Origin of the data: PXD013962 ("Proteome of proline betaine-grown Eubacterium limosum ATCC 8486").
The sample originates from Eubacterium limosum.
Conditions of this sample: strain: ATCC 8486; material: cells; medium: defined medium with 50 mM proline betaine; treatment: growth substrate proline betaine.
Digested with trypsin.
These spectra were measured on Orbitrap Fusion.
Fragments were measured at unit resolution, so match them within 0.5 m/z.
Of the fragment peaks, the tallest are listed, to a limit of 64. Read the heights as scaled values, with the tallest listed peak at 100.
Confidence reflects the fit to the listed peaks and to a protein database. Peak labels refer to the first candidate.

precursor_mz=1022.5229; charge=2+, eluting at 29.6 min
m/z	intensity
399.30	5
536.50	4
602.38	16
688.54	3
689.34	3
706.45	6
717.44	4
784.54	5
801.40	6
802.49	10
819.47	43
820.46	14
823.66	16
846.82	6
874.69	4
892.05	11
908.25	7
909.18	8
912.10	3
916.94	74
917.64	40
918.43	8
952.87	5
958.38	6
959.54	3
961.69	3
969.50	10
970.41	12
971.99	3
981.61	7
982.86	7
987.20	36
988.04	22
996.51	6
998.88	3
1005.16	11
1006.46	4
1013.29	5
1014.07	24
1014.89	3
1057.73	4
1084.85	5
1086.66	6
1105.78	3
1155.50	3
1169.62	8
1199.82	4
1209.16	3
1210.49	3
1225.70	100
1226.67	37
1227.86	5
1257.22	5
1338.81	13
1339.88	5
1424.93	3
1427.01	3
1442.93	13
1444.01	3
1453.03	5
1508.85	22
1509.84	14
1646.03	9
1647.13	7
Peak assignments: y4+ = 602.38, y5+ = 717.44, y8+ = 1057.73, y10+ = 1225.70, y11+ = 1338.81, y13+ = 1508.85, y14+ = 1646.03, y14++ = 823.66, y15++ = 892.05, b3+ = 399.30, b6+ = 706.45, b7+ = 819.47, b10+ = 1086.66, b11+ = 1199.82, b13+ = 1442.93, b6-H2O+ = 688.54, b6-NH3+ = 689.34, b7-H2O+ = 801.40, b7-NH3+ = 802.49, b9-H2O+ = 969.50, b13-H2O+ = 1424.93, b7+ isotope = 820.46, y10+ isotope = 1226.67, y11+ isotope = 1339.88, b13+ isotope = 1444.01, y13+ isotope = 1509.84, y14+ isotope = 1647.13
Peptide matches: {"FNHHGLIPAVLQDYYTR": 0.99}
Theoretical neutral mass: 2043.0326 Da; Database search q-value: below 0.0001; Measured neutral mass: 2043.031 Da; Residues the ladder does not order: F1-N2, G5-L6, P8-A9, Y14-R17